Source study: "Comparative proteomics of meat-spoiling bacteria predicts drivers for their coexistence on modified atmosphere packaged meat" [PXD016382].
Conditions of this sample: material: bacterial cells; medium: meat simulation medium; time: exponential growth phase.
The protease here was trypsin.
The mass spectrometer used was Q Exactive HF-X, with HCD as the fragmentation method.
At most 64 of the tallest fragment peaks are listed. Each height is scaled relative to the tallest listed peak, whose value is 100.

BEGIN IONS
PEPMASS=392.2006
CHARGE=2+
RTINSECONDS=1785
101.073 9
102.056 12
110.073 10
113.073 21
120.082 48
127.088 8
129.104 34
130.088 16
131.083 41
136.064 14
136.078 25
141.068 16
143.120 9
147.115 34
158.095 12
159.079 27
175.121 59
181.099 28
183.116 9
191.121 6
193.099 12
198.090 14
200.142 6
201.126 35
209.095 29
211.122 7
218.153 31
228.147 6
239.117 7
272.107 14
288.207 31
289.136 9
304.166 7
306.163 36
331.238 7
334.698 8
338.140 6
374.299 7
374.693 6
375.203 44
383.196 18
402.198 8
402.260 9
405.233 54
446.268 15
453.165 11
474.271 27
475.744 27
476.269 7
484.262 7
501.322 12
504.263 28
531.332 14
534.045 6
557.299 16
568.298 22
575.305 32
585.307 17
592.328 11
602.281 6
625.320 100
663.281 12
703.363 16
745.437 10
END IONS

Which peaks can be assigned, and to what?
175.121 = y1 | 306.163 = y2 | 405.233 = y3 | 568.298 = y4 | 625.320 = y5 | 159.079 = b2 | 158.095 = y1-NH3 | 289.136 = y2-NH3 | 141.068 = b2-H2O | 198.090 = b3-H2O | 131.083 = a2 | 383.196 = prec-H2O++ | 136.078 = imm. Y

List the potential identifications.
GTGYVMR (99%)
Further peaks fit a co-eluting peptide: ARFEAQVAER, 3+, precursor 392.88. Ions: 228.147 = b2 | 304.166 = y2 | 375.203 = y3 | 474.271 = y4 | 504.263 = b4 | 575.305 = b5 | 703.363 = b6